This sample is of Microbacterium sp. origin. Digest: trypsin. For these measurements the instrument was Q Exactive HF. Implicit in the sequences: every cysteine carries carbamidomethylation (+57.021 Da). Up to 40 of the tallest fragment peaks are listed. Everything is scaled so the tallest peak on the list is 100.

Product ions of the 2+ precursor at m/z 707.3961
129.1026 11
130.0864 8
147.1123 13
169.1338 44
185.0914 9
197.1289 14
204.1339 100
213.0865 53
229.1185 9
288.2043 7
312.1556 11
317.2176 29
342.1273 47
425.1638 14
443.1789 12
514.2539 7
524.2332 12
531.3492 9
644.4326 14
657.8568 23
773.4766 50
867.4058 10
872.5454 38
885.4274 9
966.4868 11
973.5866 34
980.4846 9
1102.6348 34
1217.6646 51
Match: VPDETVELTLIGK
Probability: 99%
Modifications: none; Calculated mass: 1412.7763 Da; Bonds covered: 11 of 12; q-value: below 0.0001; Neutral mass: 1412.778 Da; Order not fixed by the main ion series: T9-L10
Labelled peaks:
- 129.1026: y1-18
- 130.0864: y1-17
- 147.1123: y1
- 169.1338: a2
- 185.0914: PD-28 internal
- 197.1289: b2
- 204.1339: y2
- 213.0865: PD internal
- 229.1185: VE internal
- 312.1556: b3
- 317.2176: y3
- 342.1273: PDE internal
- 443.1789: PDET internal
- 524.2332: b5-18
- 531.3492: y5
- 644.4326: y6
- 657.8568: y12^2+
- 773.4766: y7
- 872.5454: y8
- 966.4868: b9-18
- 973.5866: y9
- 1102.6348: y10
- 1217.6646: y11